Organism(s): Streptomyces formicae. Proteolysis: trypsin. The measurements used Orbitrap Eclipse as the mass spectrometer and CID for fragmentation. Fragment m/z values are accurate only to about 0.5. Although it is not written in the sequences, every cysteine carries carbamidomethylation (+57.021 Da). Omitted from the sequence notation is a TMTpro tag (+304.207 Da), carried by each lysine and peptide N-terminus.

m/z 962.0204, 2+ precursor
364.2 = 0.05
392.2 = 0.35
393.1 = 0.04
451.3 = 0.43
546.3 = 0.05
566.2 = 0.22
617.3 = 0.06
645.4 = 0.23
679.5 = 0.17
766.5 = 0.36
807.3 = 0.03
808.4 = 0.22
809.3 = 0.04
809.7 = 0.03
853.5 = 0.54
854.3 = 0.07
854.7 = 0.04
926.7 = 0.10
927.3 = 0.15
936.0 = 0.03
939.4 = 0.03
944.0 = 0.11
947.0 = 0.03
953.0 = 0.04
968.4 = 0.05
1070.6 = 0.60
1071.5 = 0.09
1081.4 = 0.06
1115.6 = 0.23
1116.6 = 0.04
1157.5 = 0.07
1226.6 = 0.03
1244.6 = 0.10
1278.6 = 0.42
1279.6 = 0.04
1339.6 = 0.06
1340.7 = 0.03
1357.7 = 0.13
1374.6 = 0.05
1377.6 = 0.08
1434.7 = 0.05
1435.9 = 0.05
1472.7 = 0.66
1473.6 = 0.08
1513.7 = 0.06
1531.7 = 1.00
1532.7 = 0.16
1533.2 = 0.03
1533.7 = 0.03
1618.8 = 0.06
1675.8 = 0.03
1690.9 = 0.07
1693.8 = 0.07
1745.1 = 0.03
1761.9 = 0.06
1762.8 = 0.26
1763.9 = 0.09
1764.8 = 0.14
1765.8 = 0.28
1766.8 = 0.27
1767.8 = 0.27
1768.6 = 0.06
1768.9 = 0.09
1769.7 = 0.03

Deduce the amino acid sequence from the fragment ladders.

Precursor: m/z 962.0204; charge: 2+; neutral mass: 1922.026 Da.

y fragments, read from the C-terminus, starting with one water and one proton (19.018):
y1 451.3: +432.3 = K(+304.21)
y2 566.2: +114.9 = D
y3 679.5: +113.3 = L/I
y4 766.5: +87.0 = S
y5 853.5: +87.0 = S
y6 968.4: +114.9 = D
y7 1115.6: +147.2 = F
y8 1278.6: +163.0 = Y
y9 1377.6: +99.0 = V
y10 1434.7: +57.1 = G
y11 1531.7: +97.0 = P
From the last y ion to the intact peptide (MH+): 391.3 = S with the terminal +304.21

b series, N-terminal residue first, counted from a proton (1.007):
b1 392.2: +391.2 = S with the terminal +304.21
b3 546.3: +154.1 = tentatively G + P, order unknown
b4 645.4: +99.1 = V
b5 808.4: +163.0 = Y
b7 1070.6: +262.2 = tentatively D + F, or D + M(+15.99), or M + M, or V + Y, order unknown
b8 1157.5: +86.9 = S
b9 1244.6: +87.1 = S
b10 1357.7: +113.1 = L/I
b11 1472.7: +115.0 = D
Gap from the last b ion to MH+ - H2O: 432.3 = K(+304.21)

The assignment is SPGVYFDSSIDK, and calculation gives its mass as 1922.028 Da. The ladders do not distinguish L from I.

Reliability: secure
Annotated peaks: y1 at 451.3, y2 at 566.2, y3 at 679.5, y4 at 766.5, y5 at 853.5, y6 at 968.4, y7 at 1115.6, y8 at 1278.6, y9 at 1377.6, y10 at 1434.7, y11 at 1531.7, b1 at 392.2, b3 at 546.3, b4 at 645.4, b5 at 808.4, b7 at 1070.6, b8 at 1157.5, b9 at 1244.6, b10 at 1357.7, b11 at 1472.7, y11-18 at 1513.7, b9-18 at 1226.6, b10-18 at 1339.6, a1 at 364.2, a4 at 617.3, precursor-18^2+ at 953.0, b1 isotope at 393.1, b5 isotope at 809.3, b7 isotope at 1071.5, y7 isotope at 1116.6, y8 isotope at 1279.6, b11 isotope at 1473.6, y11 isotope at 1532.7